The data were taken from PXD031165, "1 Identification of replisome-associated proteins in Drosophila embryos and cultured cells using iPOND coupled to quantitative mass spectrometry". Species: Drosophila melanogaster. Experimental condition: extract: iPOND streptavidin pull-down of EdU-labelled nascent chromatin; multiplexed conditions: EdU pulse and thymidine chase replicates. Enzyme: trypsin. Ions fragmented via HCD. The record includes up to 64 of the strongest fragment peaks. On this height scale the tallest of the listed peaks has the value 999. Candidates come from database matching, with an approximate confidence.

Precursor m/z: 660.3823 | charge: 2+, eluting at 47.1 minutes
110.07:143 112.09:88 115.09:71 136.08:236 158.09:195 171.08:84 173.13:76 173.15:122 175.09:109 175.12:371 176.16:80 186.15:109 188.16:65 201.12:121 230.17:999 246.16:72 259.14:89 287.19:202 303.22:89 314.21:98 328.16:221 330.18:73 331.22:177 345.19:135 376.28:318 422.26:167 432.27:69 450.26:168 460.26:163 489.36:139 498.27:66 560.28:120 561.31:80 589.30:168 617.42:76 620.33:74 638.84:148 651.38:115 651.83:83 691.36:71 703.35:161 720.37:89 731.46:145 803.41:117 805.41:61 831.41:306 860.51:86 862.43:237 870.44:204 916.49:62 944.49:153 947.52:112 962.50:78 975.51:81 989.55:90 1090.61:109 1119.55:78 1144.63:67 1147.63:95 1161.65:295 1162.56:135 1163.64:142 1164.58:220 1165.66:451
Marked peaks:
intact tag: 230.17
a1+: 303.22
b1+: 331.22
y1+: 376.28
a2+: 432.27
b2+: 460.26
y2+: 489.36
a3+: 561.31
b3+: 589.30
y3+: 617.42
prec-H2O++: 651.38
b4+: 703.35
y4+: 731.46
a5+: 803.41
b5+: 831.41
y5+: 860.51
a6+: 916.49
b6+: 944.49
y6+: 989.55
Candidate: [+229.1629]-TEENQLK[+229.1629] - 0.99
Chemical formula: C51[13C]8H100N12[15N]2O19
Calculated monoisotopic mass: 1318.7498 Da
Error: +0.2 ppm
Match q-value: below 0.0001
Source protein: Apoptosis inhibitor 5 homolog (cass, Q9V431)
Location: 409-415
Species: Drosophila melanogaster
Measured neutral mass: 1318.750 Da